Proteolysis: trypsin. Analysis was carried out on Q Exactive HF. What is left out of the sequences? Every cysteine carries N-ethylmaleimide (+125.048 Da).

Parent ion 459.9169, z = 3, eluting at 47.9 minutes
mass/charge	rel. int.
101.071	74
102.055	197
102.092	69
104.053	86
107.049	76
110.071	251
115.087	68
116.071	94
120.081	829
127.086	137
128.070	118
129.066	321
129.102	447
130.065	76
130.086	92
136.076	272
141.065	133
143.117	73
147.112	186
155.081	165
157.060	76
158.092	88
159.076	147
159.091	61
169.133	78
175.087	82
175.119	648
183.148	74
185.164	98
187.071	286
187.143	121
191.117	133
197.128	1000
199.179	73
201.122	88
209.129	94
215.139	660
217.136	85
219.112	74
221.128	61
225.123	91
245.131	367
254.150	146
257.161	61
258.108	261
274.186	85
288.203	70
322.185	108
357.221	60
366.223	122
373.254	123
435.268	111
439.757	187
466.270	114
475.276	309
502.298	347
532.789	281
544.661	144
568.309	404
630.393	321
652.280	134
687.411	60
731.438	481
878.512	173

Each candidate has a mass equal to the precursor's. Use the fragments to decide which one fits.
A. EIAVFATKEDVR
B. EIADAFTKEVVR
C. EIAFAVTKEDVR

Final answer: B, EIADAFTKEVVR. Matched b and y ions stand at 4 for A, 12 for B and 4 for C.

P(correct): 0.99
Matched peaks:
- Imm-F, 120.081
- a2, 215.139
- y1, 175.119
- y6, 731.438
- y10++, 568.309
- y4, 502.298
- y5, 630.393
- y8++, 475.276
- int(AD), 187.071
- y9++, 532.789
- int(ADA), 258.108
- a1, 102.055
- y7++, 439.757
- y7, 878.512
- int(AD-CO), 159.076
- int(AF-CO), 191.117
- y3, 373.254
- y6++, 366.223
- y8-H2O++, 466.270
- b2-H2O, 225.123
- y1-NH3, 158.092
- y2, 274.186
- int(AF), 219.112
- y2-NH3, 257.161
- y6-H2O++, 357.221